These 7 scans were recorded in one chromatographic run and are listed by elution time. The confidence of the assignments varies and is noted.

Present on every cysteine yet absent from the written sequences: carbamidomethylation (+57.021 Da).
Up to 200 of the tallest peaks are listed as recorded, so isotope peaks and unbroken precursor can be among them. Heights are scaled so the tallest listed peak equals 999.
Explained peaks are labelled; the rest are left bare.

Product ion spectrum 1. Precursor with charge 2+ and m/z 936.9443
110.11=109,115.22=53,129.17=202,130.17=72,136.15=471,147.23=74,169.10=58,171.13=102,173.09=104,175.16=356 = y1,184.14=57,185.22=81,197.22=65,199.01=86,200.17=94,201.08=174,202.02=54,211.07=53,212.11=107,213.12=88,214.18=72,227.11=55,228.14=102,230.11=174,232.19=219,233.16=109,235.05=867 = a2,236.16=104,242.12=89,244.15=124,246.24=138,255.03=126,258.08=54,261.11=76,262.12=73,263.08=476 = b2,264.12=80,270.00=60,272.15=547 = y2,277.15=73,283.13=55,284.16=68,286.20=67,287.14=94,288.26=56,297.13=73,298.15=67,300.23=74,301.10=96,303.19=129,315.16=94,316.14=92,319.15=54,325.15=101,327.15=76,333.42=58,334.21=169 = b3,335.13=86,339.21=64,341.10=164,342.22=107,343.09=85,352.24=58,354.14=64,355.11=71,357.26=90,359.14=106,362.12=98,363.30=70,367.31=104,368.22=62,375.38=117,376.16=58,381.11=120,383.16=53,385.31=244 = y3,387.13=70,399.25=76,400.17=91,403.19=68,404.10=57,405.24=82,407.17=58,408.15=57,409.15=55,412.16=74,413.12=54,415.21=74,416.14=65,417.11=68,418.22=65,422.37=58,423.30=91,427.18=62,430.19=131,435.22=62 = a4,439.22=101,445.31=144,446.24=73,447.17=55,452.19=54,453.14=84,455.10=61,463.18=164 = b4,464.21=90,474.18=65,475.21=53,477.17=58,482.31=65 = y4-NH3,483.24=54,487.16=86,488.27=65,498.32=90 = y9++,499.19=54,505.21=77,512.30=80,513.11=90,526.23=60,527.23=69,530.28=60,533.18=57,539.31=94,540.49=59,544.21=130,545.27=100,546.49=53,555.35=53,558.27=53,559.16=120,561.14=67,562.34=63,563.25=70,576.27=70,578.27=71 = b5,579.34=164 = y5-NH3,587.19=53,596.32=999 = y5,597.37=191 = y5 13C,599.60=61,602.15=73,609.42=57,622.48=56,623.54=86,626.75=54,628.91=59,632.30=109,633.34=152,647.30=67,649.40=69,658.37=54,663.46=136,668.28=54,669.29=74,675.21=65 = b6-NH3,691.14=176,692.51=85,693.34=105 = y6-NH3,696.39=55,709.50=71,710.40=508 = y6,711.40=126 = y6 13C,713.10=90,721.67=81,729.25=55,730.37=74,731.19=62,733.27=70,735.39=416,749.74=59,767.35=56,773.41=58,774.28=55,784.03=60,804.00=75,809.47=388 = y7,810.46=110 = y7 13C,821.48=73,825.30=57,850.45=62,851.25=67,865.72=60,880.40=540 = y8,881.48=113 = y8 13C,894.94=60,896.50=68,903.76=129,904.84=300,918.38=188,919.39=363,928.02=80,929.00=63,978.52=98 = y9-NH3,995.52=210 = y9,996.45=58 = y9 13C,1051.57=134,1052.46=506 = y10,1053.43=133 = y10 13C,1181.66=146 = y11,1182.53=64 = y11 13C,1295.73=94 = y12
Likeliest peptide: YVAEDNEGN[Deamidated]AVNPNLPR (95%)
Cleavages seen: 14 of 16
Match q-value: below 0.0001
Observed mass: 1871.874 Da

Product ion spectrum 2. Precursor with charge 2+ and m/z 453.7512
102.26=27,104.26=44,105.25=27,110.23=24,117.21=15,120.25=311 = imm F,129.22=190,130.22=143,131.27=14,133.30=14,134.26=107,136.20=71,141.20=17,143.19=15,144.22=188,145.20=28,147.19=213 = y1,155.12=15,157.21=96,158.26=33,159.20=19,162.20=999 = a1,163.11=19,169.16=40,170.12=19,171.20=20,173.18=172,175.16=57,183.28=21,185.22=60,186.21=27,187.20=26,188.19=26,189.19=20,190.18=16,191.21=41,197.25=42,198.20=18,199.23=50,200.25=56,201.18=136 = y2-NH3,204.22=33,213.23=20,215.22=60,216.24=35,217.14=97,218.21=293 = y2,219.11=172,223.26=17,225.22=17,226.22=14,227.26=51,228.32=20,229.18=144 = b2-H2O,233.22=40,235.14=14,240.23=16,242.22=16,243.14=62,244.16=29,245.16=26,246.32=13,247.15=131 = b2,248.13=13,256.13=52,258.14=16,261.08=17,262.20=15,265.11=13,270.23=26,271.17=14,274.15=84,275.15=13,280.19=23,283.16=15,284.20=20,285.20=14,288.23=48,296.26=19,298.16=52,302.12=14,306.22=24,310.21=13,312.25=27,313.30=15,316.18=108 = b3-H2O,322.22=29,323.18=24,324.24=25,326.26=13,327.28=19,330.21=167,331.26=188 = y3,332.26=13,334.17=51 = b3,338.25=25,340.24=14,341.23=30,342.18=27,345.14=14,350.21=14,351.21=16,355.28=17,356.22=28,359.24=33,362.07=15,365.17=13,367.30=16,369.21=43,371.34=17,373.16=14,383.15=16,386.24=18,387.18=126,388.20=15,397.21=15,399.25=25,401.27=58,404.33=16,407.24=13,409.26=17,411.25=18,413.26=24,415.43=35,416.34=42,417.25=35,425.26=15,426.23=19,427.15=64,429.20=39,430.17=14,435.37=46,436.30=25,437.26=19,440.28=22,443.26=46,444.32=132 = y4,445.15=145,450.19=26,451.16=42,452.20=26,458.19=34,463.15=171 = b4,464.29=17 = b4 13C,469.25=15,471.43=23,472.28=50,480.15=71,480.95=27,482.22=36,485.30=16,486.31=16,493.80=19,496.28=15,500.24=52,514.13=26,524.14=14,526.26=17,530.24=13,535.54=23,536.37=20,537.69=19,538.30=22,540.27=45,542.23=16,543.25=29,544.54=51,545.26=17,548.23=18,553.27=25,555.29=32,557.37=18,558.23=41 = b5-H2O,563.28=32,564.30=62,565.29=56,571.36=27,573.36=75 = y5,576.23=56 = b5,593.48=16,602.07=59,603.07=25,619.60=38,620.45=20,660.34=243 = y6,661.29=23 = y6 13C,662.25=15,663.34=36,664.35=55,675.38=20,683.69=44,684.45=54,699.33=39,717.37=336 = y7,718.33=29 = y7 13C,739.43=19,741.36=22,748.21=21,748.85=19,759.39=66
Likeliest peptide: [Acetyl]-FGSELLAK (90%)
Cleavages seen: 7 of 7
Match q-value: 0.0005
Observed mass: 905.488 Da

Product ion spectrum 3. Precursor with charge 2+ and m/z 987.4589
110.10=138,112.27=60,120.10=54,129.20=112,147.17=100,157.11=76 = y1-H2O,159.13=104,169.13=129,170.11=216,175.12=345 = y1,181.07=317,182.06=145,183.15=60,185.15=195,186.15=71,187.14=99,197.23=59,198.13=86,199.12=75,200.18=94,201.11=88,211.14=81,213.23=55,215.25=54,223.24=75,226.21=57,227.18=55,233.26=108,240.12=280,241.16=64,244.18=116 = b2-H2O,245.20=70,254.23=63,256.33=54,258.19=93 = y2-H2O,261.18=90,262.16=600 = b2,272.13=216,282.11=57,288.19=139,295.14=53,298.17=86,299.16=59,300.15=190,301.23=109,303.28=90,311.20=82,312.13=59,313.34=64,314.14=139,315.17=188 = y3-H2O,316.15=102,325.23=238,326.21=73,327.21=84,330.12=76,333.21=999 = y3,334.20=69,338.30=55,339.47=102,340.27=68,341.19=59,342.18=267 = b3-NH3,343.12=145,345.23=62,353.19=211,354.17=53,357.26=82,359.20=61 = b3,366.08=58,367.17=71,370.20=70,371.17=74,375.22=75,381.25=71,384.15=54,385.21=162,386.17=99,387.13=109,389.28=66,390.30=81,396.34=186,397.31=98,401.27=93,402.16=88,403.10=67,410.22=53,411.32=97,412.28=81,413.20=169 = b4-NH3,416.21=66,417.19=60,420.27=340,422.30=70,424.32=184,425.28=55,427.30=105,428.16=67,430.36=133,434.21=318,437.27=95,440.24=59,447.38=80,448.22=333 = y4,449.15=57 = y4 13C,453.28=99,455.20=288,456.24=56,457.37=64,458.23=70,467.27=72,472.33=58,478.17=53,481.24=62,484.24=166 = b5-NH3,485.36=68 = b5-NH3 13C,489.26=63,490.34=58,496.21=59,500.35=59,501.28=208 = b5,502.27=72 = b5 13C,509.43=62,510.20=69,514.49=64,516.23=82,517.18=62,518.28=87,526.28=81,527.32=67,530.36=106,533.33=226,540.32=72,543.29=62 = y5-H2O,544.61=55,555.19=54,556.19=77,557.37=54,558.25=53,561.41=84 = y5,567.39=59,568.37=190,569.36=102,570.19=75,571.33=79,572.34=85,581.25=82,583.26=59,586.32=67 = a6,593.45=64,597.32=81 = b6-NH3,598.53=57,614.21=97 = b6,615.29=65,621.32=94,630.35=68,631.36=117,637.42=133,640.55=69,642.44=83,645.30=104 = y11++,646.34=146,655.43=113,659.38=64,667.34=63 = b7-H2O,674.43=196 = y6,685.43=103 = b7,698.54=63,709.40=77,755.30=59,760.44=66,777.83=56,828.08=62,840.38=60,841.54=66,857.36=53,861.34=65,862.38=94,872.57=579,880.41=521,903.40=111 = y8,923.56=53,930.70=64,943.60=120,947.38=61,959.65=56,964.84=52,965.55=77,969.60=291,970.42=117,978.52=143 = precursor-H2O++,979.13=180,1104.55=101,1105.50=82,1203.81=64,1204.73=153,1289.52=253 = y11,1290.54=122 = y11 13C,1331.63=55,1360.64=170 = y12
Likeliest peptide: NM[Oxidation]PAALAPCENDLLN[Deamidated]GTR (99%)
Cleavages seen: 11 of 17
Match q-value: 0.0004
Observed mass: 1972.903 Da

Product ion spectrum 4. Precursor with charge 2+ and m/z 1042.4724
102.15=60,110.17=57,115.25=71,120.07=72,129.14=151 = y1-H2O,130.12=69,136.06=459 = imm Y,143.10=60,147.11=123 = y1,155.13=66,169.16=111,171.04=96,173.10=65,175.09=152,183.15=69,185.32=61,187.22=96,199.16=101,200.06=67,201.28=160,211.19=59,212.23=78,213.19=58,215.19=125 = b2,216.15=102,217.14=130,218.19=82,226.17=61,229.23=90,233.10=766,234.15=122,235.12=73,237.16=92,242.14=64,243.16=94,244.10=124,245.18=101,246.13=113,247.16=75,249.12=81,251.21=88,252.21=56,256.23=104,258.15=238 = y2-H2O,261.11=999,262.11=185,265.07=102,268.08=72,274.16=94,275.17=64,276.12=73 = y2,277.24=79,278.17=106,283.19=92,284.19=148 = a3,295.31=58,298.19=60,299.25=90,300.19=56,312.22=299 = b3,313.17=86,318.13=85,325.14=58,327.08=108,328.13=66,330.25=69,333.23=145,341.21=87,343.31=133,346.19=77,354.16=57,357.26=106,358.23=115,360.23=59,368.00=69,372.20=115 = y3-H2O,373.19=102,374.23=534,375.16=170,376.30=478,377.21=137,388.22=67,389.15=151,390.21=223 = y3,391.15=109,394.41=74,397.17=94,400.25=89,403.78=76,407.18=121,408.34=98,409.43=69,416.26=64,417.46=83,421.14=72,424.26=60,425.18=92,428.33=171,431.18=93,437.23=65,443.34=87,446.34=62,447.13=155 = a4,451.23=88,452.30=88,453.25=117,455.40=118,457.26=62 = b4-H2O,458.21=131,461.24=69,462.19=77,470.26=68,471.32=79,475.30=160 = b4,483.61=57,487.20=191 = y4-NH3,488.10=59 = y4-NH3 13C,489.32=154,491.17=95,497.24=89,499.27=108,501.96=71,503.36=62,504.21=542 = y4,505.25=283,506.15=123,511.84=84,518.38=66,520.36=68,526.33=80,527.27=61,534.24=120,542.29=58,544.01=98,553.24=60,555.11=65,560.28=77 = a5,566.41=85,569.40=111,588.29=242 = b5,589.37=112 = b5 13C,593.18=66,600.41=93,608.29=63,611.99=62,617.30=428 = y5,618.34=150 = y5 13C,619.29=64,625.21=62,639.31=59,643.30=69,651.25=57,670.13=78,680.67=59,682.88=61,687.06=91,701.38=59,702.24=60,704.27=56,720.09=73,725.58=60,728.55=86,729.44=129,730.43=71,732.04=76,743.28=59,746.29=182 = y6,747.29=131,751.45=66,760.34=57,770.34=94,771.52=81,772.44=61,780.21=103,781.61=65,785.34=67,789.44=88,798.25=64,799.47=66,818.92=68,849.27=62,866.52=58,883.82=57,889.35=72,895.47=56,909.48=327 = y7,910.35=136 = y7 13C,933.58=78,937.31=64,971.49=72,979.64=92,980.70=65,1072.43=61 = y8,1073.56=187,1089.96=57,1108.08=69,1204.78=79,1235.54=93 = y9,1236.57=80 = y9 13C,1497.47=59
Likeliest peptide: VDPYLCTYYYEINNQ[Deamidated]K (75%); alternatively VDPYLCTYYYEINN[Deamidated]QK (15%); alternatively VDPYLCTYYYEIN[Deamidated]NQK (5%)
The fragments leave the site open.
Observed mass: 2082.930 Da

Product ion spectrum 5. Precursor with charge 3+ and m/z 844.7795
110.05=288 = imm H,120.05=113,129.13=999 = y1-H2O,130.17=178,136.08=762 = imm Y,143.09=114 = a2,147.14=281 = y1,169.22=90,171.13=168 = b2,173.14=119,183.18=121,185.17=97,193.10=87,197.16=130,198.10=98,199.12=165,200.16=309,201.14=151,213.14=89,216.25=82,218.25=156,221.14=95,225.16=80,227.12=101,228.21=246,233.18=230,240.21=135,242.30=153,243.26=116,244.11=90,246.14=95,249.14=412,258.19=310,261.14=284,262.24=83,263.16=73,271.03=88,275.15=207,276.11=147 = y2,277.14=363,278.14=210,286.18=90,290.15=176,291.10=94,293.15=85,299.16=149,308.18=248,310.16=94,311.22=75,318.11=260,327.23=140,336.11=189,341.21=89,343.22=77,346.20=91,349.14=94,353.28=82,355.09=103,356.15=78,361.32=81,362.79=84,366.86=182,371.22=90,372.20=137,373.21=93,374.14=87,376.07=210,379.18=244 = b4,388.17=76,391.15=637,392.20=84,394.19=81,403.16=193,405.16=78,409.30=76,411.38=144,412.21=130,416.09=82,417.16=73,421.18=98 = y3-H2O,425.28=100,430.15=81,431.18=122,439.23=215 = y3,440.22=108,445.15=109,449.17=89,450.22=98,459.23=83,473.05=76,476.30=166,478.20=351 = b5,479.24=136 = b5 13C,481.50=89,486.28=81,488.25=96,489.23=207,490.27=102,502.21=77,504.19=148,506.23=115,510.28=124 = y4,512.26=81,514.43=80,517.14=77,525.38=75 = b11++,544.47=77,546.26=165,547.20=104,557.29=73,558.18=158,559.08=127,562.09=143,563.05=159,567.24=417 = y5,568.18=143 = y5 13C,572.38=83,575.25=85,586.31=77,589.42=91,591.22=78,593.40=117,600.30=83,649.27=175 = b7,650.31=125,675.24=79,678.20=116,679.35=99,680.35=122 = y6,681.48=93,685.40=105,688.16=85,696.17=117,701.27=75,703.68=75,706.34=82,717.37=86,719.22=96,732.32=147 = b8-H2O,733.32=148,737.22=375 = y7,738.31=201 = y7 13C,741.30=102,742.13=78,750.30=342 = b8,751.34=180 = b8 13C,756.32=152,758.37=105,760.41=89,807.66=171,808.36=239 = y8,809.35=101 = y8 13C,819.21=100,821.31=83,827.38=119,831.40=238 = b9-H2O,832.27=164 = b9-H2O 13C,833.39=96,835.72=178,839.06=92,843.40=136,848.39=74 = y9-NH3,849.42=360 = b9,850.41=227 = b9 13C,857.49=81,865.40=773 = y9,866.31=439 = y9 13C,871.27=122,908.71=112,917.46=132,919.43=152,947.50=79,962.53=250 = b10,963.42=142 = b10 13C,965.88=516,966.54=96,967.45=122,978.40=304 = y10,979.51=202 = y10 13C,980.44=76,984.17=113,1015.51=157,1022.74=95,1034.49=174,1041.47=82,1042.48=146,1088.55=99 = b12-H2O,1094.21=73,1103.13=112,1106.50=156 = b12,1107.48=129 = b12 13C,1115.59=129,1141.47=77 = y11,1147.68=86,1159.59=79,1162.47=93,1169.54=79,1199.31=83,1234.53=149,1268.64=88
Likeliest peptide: AVAHVGNTVISGLN[Deamidated]GYIGAGIGAYEK (75%); alternatively AVAHVGNTVISGLNGYIGAGIGAYEK with an M+1 precursor (20%)
Species: Salmonella phage
Observed mass: 2531.317 Da

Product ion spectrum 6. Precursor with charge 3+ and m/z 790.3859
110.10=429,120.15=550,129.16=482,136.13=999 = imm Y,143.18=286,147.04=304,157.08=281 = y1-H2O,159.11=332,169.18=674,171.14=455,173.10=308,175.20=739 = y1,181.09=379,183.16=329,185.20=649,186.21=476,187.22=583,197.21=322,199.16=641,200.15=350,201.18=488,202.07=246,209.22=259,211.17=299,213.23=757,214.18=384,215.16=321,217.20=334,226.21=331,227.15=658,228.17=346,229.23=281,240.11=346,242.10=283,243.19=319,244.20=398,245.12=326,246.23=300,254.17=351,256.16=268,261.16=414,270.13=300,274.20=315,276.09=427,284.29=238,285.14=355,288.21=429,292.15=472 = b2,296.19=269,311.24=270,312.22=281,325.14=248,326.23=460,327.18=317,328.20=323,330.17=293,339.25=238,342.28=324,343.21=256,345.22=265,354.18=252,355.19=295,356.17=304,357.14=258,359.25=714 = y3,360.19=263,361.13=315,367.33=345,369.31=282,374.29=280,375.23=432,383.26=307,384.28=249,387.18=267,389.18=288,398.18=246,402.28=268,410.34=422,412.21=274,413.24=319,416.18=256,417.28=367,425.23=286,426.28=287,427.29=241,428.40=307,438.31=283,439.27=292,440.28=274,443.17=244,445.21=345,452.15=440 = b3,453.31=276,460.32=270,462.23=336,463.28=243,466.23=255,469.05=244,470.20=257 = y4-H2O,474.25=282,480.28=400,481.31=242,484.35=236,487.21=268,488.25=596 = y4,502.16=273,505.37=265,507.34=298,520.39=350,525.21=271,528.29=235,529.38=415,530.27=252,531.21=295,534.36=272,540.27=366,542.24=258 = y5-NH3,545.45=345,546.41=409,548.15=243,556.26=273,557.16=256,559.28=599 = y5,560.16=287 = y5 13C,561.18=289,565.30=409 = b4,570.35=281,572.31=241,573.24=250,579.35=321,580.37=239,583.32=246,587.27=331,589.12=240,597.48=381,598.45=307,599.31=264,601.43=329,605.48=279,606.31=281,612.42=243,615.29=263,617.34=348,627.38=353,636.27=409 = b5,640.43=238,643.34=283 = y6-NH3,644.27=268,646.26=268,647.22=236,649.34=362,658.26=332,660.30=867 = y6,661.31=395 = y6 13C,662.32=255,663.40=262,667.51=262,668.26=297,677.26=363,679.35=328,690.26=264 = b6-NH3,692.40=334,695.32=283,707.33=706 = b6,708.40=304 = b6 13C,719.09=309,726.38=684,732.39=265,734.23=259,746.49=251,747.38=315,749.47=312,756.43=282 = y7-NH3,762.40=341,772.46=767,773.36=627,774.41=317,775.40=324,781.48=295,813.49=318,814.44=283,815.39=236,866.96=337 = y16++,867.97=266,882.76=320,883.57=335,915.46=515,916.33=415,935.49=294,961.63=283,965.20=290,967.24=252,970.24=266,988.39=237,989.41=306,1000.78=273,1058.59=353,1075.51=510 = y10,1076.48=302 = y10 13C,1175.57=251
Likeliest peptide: YQCIAAICDVVSNTLTAEPSR with an M+1 precursor (98%)
Cleavages seen: 11 of 20
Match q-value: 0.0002
Observed mass: 2368.136 Da (M+1 peak)

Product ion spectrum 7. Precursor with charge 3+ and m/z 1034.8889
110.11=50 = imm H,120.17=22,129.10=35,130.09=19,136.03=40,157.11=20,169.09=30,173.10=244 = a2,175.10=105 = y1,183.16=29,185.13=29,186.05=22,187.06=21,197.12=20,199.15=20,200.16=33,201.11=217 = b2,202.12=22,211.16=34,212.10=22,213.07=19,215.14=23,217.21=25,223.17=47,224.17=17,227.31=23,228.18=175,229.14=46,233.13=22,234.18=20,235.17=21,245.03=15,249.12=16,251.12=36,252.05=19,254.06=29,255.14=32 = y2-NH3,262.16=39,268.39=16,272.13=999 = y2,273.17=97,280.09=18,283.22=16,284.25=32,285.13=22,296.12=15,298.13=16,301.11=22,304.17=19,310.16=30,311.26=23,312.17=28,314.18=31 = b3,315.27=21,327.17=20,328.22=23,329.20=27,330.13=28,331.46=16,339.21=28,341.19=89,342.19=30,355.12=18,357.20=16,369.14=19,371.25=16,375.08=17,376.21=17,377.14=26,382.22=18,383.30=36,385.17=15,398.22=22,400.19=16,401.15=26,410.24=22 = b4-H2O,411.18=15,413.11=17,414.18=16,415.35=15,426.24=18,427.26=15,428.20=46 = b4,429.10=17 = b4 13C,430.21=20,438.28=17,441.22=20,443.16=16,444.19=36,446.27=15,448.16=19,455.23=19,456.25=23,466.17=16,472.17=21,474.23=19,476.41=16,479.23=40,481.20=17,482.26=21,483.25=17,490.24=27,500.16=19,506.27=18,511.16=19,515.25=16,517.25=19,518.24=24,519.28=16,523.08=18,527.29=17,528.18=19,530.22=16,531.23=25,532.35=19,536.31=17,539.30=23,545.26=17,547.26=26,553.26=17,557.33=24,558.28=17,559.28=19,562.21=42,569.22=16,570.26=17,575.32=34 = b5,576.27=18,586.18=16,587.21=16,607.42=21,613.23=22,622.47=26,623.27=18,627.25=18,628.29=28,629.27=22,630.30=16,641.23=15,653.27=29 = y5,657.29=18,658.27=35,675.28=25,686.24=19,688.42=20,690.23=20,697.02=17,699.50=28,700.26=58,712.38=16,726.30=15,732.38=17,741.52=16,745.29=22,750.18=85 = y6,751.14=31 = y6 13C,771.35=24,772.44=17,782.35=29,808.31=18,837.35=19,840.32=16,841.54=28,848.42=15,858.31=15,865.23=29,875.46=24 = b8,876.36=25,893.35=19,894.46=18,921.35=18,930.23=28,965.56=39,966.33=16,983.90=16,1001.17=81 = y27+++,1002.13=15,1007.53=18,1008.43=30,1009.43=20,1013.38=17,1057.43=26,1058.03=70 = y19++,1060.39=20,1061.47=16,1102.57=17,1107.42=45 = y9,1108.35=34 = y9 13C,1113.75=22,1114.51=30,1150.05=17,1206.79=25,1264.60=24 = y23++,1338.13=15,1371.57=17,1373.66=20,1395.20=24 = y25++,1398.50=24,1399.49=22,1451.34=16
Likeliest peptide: TVINFDNAIIAAGSRPIQ[Deamidated]LPFIPHEDPR (50%); alternatively TVINFDNAIIAAGSRPIQLPFIPHEDPR with an M+1 precursor (25%); alternatively TVINFDN[Deamidated]AIIAAGSRPIQLPFIPHEDPR (10%); alternatively anything else (15%)
Observed mass: 3101.645 Da

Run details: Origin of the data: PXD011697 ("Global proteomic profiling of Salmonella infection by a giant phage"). In terms of species, the sample is from Salmonella phage SPN3US. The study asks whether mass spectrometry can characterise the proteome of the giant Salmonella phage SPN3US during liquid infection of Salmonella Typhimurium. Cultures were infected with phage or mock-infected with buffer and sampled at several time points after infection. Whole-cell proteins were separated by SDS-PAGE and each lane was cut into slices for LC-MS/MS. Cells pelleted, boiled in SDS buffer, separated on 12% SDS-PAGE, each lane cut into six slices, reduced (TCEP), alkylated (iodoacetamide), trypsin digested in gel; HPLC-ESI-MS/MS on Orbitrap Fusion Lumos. Digestion enzyme: trypsin. For these measurements the instrument was Orbitrap Fusion Lumos. Expect fragment mass errors of up to 0.5 m/z.